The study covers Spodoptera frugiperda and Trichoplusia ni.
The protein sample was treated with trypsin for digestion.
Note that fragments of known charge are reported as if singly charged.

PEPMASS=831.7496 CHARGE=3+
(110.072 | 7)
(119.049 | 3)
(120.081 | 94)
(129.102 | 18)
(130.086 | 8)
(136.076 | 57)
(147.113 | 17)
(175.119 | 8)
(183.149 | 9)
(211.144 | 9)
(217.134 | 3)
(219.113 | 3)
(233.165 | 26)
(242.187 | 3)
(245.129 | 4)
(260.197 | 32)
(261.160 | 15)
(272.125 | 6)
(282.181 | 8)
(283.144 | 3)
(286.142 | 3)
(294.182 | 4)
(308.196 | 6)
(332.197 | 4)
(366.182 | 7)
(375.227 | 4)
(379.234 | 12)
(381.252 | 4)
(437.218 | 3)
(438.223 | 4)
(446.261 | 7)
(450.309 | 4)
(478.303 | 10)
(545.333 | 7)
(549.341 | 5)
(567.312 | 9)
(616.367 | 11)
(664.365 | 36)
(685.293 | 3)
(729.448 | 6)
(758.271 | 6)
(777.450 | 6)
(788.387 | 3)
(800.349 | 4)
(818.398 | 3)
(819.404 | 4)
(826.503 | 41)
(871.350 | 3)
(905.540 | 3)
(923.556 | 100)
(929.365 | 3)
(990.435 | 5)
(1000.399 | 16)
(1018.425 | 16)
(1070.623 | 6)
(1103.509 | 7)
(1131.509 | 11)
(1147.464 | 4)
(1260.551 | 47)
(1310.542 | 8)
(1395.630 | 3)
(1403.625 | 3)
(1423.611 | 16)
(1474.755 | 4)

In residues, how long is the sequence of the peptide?
The peptide is 21 residues long.

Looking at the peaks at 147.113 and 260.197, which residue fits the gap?
Difference 113.084, in line with leucine or isoleucine (L/I) (residue mass 113.084).

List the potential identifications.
{"LFADESHW(diox)LEYFPPLAVADLK": 0.90}

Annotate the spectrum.
imm(H) 110.07; imm(F) 120.08; y1-H2O 129.10; y1-NH3 130.09; imm(Y) 136.08; y1 147.11; internal-PL-CO 183.15; internal-PL 211.14; internal-FP-CO 217.13; internal-FA 219.11; a2 233.17; y2-H2O 242.19; internal-FP 245.13; y2 260.20; b2 261.16; internal-PLA 282.18; internal-VAD 286.14; internal-PPL 308.20; b3 332.20; y3 375.23; internal-PPLA 379.23; internal-PLAV 381.25; y4 446.26; internal-PPLAV 478.30; y5 545.33; internal-PPLAVA 549.34; internal-PLAVAD 567.31; y6 616.37; y7 729.45; b7 800.35; y8 826.50; y9-H2O 905.54; y9 923.56; a8 990.44; b8 1018.43; y10 1070.62; a9 1103.51; b9 1131.51; b10 1260.55; a11 1395.63; b11 1423.61